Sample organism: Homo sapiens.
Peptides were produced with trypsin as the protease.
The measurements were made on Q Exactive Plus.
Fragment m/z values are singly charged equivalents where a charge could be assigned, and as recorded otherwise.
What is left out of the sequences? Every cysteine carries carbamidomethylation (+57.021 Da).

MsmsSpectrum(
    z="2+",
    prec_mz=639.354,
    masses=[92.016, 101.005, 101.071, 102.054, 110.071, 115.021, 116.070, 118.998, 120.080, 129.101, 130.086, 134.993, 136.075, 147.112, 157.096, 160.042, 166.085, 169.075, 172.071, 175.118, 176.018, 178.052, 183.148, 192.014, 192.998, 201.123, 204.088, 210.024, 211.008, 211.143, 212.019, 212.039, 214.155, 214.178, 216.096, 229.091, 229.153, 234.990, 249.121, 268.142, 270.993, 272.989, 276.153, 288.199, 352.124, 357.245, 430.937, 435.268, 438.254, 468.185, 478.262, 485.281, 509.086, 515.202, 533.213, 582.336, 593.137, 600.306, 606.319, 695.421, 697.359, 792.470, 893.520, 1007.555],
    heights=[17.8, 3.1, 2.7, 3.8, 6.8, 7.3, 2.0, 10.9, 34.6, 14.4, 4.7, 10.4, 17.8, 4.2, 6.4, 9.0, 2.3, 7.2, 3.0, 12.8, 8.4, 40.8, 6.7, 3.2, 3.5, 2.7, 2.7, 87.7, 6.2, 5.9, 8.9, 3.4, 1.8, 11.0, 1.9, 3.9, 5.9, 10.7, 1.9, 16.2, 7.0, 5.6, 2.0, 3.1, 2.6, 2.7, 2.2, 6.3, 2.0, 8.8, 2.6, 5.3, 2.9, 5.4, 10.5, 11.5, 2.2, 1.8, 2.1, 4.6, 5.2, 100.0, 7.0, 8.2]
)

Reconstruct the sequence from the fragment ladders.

In neutral form, the 2+ precursor at m/z 639.354 has a mass of 1276.693 Da.

y ions in order from the C-terminus, measured from water plus a proton (19.018):
y1 175.118: +156.100 = R
y2 288.199: +113.081 = L/I
y3 435.268: +147.069 = F
y4 582.336: +147.068 = F
y5 695.421: +113.085 = L/I
y6 792.470: +97.049 = P
y7 893.520: +101.050 = T
y8 1007.555: +114.035 = N
Last y ion to MH+: 270.15 = a gap that fits N + R (order open)

Putting the steps together: <270.15>NTPLFFLR. This is not a full sequence. Mass does not tell L from I, so L stands for either.

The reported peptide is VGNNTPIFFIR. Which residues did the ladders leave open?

270.15 Da is VGN, whose residues add up to 270.133.
Whole peptide: calculated 1276.693 Da, measured 1276.693.

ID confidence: near certain, 99%
Peak labels: 792.470 y6+ | 120.080 F immonium | 129.101 a2+ | 175.118 y1+ | 582.336 y4+ | 1007.555 y8+ | 893.520 y7+ | 157.096 b2+ | 435.268 y3+ | 695.421 y5+ | 288.199 y2+ | 438.254 y7-H2O++